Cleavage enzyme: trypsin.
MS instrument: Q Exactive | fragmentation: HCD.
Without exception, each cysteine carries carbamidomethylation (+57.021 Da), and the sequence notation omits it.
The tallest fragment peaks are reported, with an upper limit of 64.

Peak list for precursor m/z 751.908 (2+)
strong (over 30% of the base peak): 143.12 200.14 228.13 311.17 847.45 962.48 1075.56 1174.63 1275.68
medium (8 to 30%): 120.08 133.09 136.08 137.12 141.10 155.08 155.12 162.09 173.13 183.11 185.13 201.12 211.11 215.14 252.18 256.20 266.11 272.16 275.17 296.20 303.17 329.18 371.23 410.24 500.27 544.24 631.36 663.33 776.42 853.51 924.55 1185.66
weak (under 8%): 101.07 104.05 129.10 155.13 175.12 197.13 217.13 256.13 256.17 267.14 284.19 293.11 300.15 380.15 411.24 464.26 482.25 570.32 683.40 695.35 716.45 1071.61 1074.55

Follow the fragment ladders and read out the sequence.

Precursor (2+) at m/z 751.908: neutral mass 1501.801 Da.

With water plus a proton (19.018) as the starting point, the y ladder from the C-terminus reads:
y1 185.13: +166.11 = R(+10.01)
y2 272.16: +87.03 = S
y3 371.23: +99.07 = V
y4 500.27: +129.04 = E
y5 663.33: +163.06 = Y
y6 776.42: +113.09 = L/I
y7 847.45: +71.03 = A
y8 962.48: +115.03 = D
y9 1075.56: +113.08 = L/I
y10 1174.63: +99.07 = V
y11 1275.68: +101.05 = T
Last y ion to MH+: 227.13 = a gap that could be A + R, or L/I + N, or Q + V

The b-ion series, read from the N-terminus, with a start of 1.007 (one proton):
b2 228.13: +227.12 = a gap that could be A + R, or L/I + N, or Q + V
b3 329.18: +101.05 = T

These steps get as far as [227.12]TVLDALYEVSR(+10.01), leaving the gaps open. L stands for leucine or isoleucine, which have the same mass.

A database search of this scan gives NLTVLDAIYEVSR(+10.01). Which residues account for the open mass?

227.12: NL, 227.127 by calculation
Calculated mass 1501.802 Da; observed 1501.801 Da.

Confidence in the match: 0.99
Annotated peaks: 185.13: y1+ | 272.16: y2+ | 371.23: y3+ | 500.27: y4+ | 663.33: y5+ | 776.42: y6+ | 847.45: y7+ | 962.48: y8+ | 1075.56: y9+ | 1174.63: y10+ | 1275.68: y11+ | 228.13: b2+ | 329.18: b3+ | 482.25: y4-H2O+ | 211.11: b2-NH3+ | 311.17: b3-H2O+ | 410.24: b4-H2O+ | 200.14: a2+ | 173.13: internal-TV-CO | 183.11: internal-TV-H2O | 197.13: internal-LT-H2O | 201.12: internal-TV | 215.14: internal-LT | 293.11: internal-YE | 136.08: imm Y